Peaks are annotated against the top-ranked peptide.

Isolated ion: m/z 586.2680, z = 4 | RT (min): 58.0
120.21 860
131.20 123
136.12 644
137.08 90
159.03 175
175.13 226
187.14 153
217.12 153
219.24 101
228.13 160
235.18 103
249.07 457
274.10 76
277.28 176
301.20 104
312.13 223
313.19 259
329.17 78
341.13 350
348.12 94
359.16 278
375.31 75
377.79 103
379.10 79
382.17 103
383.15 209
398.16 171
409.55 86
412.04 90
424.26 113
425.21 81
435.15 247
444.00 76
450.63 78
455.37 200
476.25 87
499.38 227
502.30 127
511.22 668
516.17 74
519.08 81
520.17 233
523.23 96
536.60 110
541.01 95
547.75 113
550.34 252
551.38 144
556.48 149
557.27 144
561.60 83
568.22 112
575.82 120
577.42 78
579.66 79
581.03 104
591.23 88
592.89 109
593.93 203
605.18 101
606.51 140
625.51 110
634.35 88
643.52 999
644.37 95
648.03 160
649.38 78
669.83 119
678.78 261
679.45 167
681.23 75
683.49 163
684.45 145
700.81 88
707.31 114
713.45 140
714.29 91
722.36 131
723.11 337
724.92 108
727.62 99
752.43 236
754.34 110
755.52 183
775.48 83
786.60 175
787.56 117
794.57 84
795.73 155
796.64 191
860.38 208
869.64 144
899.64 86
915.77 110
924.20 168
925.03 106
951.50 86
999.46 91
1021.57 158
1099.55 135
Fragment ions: {"y1 +R": 175.13, "y2 +H": 312.13, "y3 +A": 383.15, "y4 +H": 520.17, "y6 +AY": 754.34, "y9 +TED": 1099.55, "y11^2 +DA": 643.52, "y12^2 +A": 678.78, "y13^2 +S": 722.36, "b2 +LY": 277.28, "b3 +F": 424.26, "b6 +AEG": 681.23, "b6^2": 341.13, "b7 +A": 752.43, "a2": 249.07, "y5 or y19-H2O^3": 683.49, "immonium F": 120.21, "immonium Y": 136.12}
ID: LYFAEGAFSADATEDAYHAHR
Reliability: almost certain
Theoretical neutral mass: 2341.0400 Da; Precursor error: +1.2 ppm; Intensity explained: 34%; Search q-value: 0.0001; Measured neutral mass: 2341.043 Da

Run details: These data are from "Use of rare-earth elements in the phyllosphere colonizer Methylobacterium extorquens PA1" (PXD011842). This one is from Methylorubrum extorquens PA1. Sample conditions: strain: PA1; material: bacterial cells. The digestion used trypsin. Fragment spectra were generated by HCD and measured on Orbitrap Fusion. Fragment tolerance: 0.5 m/z.